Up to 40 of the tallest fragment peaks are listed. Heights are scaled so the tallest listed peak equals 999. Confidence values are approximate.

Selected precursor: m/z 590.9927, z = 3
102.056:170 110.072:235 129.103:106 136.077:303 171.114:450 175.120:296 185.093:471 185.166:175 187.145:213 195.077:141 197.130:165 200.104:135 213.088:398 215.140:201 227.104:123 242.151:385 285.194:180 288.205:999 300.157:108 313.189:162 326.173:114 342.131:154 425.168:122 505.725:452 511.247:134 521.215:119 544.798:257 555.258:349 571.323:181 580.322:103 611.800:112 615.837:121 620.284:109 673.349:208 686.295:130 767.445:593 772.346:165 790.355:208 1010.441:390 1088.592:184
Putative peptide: LGAALDAAPSHPVPADLR
Match probability: 99%
Mass error: +7.8 ppm
Cleavages seen: 11 of 17
Measured neutral mass: 1769.956 Da
Annotated peaks: 110.072: immonium H | 171.114: b2 | 175.120: y1 | 185.093: int PS | 197.130: int PV | 200.104: int GAA | 242.151: b3 | 285.194: a4 | 288.205: y2 | 300.157: int ALD | 313.189: b4 | 544.798: y10++ | 571.323: y5 | 580.322: y11++ | 615.837: y12++ | 673.349: y13++ | 767.445: y7 | 1088.592: y10

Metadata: The sample under study is from Homo sapiens. Recorded for this sample: method: Q Exactive, LC-MS/MS. Fragmentation | HCD.